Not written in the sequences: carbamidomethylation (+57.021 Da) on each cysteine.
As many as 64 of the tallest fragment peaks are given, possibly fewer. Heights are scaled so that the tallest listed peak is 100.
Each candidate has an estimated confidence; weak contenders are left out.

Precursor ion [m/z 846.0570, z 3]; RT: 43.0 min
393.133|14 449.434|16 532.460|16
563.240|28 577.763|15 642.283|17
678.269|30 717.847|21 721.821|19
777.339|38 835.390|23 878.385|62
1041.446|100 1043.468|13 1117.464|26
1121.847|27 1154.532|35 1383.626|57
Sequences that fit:
1. VYWKDEGFEEVLYTVDGDESR: 90%
Calculated monoisotopic mass: 2535.1442 Da; Error: +2.0 ppm; Bonds covered: 7 of 20; Residues whose order the peaks leave open: V1-E9, V11-L12, G17-R21
Peak assignments: 563.240 [y5]; 678.269 [y6]; 777.339 [y7]; 878.385 [y8]; 1041.446 [y9]; 577.763 [b9++]; 642.283 [b10++]

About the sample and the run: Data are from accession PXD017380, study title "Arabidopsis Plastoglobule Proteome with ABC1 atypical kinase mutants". The biological material was derived from Arabidopsis thaliana. The sample: strain: Col-0; time: 2.5 weeks growth; medium: soil, 16 hour photoperiod. The protease used was trypsin. The mass spectrometer was Q Exactive.